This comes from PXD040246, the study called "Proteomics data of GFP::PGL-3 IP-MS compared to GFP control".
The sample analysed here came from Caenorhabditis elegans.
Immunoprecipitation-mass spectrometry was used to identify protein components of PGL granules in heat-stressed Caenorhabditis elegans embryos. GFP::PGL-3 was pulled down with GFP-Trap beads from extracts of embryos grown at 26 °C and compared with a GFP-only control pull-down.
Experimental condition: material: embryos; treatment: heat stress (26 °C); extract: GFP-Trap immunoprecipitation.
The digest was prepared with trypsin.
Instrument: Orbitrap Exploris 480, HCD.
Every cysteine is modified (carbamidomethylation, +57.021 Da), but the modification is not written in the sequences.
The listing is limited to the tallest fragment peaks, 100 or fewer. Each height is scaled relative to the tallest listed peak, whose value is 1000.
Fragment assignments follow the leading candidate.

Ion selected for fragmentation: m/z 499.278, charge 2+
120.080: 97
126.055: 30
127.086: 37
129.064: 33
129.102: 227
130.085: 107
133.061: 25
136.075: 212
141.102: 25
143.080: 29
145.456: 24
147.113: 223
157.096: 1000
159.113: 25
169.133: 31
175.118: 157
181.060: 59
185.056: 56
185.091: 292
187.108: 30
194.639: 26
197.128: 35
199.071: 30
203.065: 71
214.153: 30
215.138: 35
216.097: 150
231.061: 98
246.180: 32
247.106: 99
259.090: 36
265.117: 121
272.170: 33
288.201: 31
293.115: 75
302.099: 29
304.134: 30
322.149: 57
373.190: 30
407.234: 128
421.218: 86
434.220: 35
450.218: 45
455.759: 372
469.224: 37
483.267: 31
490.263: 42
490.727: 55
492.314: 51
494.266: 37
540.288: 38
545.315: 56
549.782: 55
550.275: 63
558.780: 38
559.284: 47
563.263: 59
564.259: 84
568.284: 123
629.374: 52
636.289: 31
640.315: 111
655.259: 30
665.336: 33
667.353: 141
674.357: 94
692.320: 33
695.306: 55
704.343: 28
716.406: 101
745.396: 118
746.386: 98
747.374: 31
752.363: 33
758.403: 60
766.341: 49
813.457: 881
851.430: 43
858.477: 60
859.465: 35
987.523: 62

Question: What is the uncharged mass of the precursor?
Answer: 996.541 Da, the result of (m/z minus 1.00728) times 2.

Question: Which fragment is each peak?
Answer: 120.080 Imm-F, 129.102 y1-H2O, 130.085 y1-NH3, 147.113 y1, 157.096 a2, 185.091 b2, 246.180 y2, 322.149 int. PSH, 407.234 y7++, 421.218 int. PSHV, 455.759 y8++, 483.267 int. HVFV, 490.263 prec-H2O++, 492.314 y4, 568.284 int. PSHVF, 629.374 y5, 665.336 int. PPSHVF, 667.353 int. PSHVFV, 716.406 y6, 752.363 b7, 813.457 y7, 851.430 b8

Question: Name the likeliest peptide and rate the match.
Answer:
- SPPSHVFVK | 99%

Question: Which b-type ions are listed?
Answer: b2, b7 and b8.

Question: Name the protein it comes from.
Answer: ZP domain-containing protein (cutl-16, Q09586), residues 49 to 57.

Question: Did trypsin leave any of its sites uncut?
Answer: The peptide contains none.

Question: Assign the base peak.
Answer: The ion observed at m/z 157.096 is a2. It represents the first 2 residues (SP), charge 1+, minus CO.